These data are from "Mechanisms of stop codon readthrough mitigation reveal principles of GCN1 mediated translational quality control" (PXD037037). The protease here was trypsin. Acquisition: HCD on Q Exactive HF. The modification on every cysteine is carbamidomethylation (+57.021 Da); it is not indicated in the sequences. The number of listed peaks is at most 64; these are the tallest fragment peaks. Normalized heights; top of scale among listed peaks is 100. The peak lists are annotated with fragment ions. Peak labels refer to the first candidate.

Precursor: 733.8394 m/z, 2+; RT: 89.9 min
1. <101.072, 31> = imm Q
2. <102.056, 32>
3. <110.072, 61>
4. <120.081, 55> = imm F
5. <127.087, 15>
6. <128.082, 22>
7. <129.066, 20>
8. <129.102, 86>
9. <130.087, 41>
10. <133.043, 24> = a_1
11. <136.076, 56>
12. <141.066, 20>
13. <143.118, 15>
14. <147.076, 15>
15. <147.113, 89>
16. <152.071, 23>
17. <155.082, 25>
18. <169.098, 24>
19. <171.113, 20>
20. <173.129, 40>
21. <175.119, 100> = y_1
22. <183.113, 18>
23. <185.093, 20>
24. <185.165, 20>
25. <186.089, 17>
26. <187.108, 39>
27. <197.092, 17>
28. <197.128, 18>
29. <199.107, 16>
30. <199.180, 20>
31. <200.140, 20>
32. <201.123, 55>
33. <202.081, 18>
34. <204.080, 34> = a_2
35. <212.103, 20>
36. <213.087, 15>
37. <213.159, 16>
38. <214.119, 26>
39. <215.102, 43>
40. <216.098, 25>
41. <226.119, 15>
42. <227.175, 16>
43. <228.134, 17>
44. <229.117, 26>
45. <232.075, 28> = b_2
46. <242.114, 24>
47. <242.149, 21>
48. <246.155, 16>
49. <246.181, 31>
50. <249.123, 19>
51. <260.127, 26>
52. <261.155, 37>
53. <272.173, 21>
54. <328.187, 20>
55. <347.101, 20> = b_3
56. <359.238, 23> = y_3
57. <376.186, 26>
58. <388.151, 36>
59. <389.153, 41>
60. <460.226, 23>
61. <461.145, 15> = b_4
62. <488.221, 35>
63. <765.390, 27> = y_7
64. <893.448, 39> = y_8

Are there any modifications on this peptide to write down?
Modifications to report: none.

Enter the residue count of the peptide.
The peptide is 13 residues long.

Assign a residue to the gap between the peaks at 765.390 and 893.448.
The difference is 128.058, which corresponds to glutamine (Q), residue mass 128.059.

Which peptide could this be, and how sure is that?
CADNIQSGFDAIR
Chance of being right: 99%
Other possibilities: none

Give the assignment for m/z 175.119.
Peak at m/z 175.119, assigned y_1: the last residue (R), charge 1+.